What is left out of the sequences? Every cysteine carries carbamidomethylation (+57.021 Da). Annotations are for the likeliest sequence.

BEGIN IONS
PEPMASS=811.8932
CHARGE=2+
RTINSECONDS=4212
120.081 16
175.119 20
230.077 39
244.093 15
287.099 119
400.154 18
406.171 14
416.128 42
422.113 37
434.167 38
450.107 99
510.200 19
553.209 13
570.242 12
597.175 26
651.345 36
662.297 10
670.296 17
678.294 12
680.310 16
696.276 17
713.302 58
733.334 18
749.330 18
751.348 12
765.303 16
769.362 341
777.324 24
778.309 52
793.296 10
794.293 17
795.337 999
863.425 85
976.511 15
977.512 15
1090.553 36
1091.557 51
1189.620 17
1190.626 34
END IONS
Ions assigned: 175.12 y1 +R | 651.35 y5 | 863.43 y7 +PD | 976.51 y8 +L | 1090.55 y9 +N | 1189.62 y10 +V | 230.08 b2 +[+43.0058]-AD | 287.10 b3 +G | 434.17 b4 +F | 406.17 a4 | 120.08 imm. F | 977.51 y8 isotope
Call: [+43.0058]-ADGFVNLPDFTVER
Estimated confidence: 99%
Not ruled out: none
Backbone bonds with an ion: 8 of 13

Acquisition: The sample was sourced from Homo sapiens. Conditions of this sample: clinical group: histologically normal; time: adult; material: CD4+ T cells; extract: basic reversed-phase peptide fractionation; method: basic reversed-phase fractionation, LTQ Orbitrap Elite; fraction: 12. For digestion, trypsin was used. Which fragmentation method? HCD.